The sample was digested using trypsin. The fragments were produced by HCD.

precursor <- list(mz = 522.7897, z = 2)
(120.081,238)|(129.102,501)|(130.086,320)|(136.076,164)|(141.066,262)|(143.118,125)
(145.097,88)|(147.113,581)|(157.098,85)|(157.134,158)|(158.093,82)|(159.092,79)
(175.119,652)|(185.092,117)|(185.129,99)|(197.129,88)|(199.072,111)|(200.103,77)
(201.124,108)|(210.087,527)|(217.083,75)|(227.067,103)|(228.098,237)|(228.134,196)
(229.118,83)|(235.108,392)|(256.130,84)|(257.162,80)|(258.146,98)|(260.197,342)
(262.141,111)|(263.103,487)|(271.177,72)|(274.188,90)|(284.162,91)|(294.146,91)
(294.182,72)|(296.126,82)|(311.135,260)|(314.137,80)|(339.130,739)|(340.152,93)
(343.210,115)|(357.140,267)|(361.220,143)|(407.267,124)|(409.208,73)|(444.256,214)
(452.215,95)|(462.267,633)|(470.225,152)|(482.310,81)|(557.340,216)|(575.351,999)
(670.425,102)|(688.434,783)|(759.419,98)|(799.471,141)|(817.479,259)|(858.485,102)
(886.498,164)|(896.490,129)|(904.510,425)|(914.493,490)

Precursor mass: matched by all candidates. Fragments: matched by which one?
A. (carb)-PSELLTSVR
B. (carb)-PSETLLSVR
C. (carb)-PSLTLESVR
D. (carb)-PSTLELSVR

A ((carb)-PSELLTSVR).

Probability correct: 0.99
Annotation: 175.12 y1+; 274.19 y2+; 361.22 y3+; 462.27 y4+; 575.35 y5+; 688.43 y6+; 817.48 y7+; 904.51 y8+; 141.07 b1+; 228.10 b2+; 357.14 b3+; 470.23 b4+; 158.09 y1-NH3+; 257.16 y2-NH3+; 343.21 y3-H2O+; 444.26 y4-H2O+; 557.34 y5-H2O+; 670.43 y6-H2O+; 799.47 y7-H2O+; 886.50 y8-H2O+; 210.09 b2-H2O+; 339.13 b3-H2O+; 452.22 b4-H2O+; 200.10 a2+; 199.07 internal-SE-H2O; 217.08 internal-SE